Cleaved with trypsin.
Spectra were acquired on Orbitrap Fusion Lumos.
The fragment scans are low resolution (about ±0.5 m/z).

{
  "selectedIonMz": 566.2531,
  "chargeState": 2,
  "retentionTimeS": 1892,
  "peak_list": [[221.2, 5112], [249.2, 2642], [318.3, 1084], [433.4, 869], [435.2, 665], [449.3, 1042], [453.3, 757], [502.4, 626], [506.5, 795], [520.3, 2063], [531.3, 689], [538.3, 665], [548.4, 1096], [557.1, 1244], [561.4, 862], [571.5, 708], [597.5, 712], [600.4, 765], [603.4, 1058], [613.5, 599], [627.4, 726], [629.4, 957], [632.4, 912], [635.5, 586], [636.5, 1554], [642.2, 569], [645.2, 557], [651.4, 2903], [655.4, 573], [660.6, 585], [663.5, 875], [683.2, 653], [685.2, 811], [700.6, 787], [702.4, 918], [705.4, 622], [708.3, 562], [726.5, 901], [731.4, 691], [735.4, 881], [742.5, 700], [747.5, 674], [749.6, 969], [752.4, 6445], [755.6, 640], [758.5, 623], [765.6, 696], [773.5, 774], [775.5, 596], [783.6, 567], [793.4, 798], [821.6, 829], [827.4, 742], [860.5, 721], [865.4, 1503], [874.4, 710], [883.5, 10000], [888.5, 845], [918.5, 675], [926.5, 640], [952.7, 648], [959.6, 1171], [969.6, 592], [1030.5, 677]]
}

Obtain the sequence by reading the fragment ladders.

The neutral mass of the precursor (m/z 566.2531, 2+) is 1130.492 Da.

The y-ion series, read from the C-terminus, with a start of 19.018 (water plus a proton):
y(n) 318.3: +299.3 = possibly L/I + W (order not shown)
y(n) 449.3: +131.0 = M
y(n) 520.3: +71.0 = A
y(n) 651.4: +131.1 = M
y(n) 752.4: +101.0 = T
y(n) 883.5: +131.1 = M
y(n) 1030.5: +147.0 = F
From the end of the y ladder to the whole peptide (MH+): 101.0 = T

The steps fix TFMTMAM<gap 299.3>, where a mass stands for residues that they leave open.

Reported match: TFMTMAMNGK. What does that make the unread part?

299.3 = NGK (calculated 299.159)
Total: 1130.492 Da calculated, 1130.492 Da from the precursor.

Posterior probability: 0.99
Peak annotations:
318.3  y3 +NGK
449.3  y4 +M
520.3  y5 +A
651.4  y6 +M
752.4  y7 +T
883.5  y8 +M
1030.5  y9 +F
249.2  b2 +TF
735.4  y7-NH3
865.4  y8-H2O
433.4  y8-H2O^2+
221.2  a2
453.3  a4
655.4  a6
557.1  parent-H2O^2+